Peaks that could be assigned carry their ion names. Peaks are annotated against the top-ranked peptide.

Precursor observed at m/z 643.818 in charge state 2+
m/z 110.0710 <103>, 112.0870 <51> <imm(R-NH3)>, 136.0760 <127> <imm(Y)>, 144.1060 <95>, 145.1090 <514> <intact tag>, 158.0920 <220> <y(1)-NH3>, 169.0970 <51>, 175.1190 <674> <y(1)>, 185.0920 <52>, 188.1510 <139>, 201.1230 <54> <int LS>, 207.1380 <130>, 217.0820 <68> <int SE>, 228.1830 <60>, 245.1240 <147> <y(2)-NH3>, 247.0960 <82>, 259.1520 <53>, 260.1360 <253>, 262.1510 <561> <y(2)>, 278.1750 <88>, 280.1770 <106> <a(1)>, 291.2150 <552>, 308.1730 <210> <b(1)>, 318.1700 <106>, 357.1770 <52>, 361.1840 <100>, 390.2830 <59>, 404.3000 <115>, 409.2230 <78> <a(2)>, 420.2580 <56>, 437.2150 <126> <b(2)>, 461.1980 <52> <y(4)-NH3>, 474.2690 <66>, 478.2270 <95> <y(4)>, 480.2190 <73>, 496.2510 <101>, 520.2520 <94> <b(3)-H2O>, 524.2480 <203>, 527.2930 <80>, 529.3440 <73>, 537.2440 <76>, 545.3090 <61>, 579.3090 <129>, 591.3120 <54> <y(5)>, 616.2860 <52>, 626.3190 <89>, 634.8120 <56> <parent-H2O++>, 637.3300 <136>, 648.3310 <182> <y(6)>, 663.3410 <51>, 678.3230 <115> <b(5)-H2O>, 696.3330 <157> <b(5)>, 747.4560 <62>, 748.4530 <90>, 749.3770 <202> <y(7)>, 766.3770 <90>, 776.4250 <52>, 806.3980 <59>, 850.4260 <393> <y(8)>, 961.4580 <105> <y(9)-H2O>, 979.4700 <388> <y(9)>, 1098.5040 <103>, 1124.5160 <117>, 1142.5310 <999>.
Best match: (itraq4)-YETTGLSESR
Confidence: 0.99
Mods: an iTRAQ 4-plex tag on the N-terminus
Elemental formula: C51[13C]3H87N14[15N]O21
Intensity explained: 50%
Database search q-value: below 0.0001
From protein: Syntaxin-binding protein 2 (Stxbp2, Q64324)
Protein positions: 266-275

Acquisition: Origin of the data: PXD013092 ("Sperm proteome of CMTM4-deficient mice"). The sample was prepared from Mus musculus. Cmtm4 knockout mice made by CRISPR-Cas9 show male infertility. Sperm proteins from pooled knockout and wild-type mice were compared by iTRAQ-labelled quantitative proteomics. Sample details: material: sperm; itraq mix: Cmtm4 knockout and wild type. Enzyme used for proteolysis: trypsin. The instrument was Q Exactive.